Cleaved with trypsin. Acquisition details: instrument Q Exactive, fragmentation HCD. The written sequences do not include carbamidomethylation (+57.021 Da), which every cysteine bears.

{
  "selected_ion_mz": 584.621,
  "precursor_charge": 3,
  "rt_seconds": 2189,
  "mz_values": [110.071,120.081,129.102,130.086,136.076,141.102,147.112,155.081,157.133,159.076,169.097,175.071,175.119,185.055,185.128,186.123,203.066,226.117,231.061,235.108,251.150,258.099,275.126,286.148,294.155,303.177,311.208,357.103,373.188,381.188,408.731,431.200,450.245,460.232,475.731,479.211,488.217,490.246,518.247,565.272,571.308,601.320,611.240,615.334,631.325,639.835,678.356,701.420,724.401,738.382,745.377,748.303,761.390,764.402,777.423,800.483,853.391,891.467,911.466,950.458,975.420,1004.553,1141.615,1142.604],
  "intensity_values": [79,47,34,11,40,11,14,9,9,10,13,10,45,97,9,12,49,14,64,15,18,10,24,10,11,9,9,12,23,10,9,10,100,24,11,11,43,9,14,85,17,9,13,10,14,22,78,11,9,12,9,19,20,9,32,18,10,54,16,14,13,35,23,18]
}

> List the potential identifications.
DDSGVHHLNVLDFQR - 0.99

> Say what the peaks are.
mz,ion
110.071,imm(H)
120.081,imm(F)
175.119,y1
203.066,a2
231.061,b2
251.150,int HL
275.126,int HH
286.148,y2-NH3
294.155,int GVH
303.177,y2
357.103,b4-H2O
381.188,int SGVH
431.200,b8++
450.245,y3
479.211,b9-H2O++
488.217,b9++
565.272,y4
571.308,y9++
611.240,b6
631.325,y10-NH3++
639.835,y10++
678.356,y5
748.303,b7
777.423,y6
891.467,y7
975.420,b9
1004.553,y8
1141.615,y9